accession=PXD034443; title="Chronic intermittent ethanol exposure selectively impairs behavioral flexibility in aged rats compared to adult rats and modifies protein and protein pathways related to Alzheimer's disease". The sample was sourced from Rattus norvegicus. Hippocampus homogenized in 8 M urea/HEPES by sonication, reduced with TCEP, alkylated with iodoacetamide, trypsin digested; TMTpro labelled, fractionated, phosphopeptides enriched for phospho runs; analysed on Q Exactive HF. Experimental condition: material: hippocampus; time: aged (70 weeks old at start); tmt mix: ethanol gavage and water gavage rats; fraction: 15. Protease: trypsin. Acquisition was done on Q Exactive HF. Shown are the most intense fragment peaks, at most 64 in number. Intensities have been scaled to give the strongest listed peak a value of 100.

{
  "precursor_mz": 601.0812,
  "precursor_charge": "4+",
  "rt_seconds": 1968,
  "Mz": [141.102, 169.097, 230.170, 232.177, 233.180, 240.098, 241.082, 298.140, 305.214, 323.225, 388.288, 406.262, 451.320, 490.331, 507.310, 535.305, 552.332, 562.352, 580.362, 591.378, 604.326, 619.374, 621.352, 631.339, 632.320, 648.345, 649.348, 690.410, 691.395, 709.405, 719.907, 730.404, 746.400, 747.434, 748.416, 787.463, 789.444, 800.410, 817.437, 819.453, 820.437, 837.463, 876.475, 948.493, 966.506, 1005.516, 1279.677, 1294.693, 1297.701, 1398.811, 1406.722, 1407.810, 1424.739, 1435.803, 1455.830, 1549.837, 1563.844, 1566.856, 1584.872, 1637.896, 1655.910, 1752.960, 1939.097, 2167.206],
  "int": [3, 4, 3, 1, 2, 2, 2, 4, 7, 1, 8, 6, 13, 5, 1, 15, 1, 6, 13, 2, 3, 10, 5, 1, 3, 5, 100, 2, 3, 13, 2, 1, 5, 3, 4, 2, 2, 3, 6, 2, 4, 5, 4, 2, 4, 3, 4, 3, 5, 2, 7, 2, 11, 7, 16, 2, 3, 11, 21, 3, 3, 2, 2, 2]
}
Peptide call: (+304.21)-TENPAEGK(+304.21)EQEEK(+304.21)
Conf.: 99%
Elemental formula: C84[13C]21H172N20[15N]6O36; Theoretical neutral mass: 2400.2954 Da; Matched intensity: 81%; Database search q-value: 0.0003; Source protein: Matrin-3 (Matr3, P43244); Measured neutral mass: 2400.296 Da
Fragment annotation:
  649.35 b3
  1584.87 y8
  1455.83 y7
  535.31 b2
  451.32 y1
  709.41 y3
  580.36 y2
  1566.86 y8-H2O
  619.37 EGK(+304.21) internal
  305.21 intact tag
  1435.80 b8
  817.44 b5
  562.35 y2-H2O
  406.26 b1
  746.40 b4
  490.33 GK(+304.21) internal
  837.46 y4
  621.35 a3
  748.42 EGK(+304.21)E internal
  820.44 y4-NH3
  966.51 y5
  298.14 PAE internal
  169.10 PA internal
  691.40 y3-H2O
  800.41 b5-NH3
  632.32 b3-NH3
  1655.91 y9
  141.10 PA-CO internal
  1637.90 y9-H2O
  747.43 GK(+304.21)EQ internal
  1398.81 y6
  719.91 y7-NH3^2+
  1752.96 y10
  787.46 PAEGK(+304.21) internal
  948.49 y5-H2O
  819.45 y4-H2O
  1407.81 a8
  690.41 K(+304.21)EQ internal
  789.44 a5
  507.31 a2
  631.34 b3-H2O